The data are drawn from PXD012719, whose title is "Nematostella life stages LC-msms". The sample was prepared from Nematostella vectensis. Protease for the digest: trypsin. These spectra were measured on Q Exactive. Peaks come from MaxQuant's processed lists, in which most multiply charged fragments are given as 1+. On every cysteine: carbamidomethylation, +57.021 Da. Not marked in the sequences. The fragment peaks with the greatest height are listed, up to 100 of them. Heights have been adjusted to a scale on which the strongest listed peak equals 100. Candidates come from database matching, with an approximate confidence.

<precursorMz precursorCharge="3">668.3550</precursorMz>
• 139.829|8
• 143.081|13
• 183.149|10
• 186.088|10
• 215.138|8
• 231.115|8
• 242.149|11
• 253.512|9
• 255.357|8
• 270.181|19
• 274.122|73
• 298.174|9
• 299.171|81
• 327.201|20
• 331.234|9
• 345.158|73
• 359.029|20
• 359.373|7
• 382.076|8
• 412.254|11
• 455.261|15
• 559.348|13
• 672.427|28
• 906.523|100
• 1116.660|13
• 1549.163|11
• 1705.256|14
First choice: (+43.01)-VMAIQADDPISFLDLLAK (about even)
Explained peaks:
ion	m/z
b1+	143.081
internal-IQ	242.149
b2+	274.122
internal-PIS	298.174
y3+	331.234
b3+	345.158
y5+	559.348
y6+	672.427
y8+	906.523
y10+	1116.660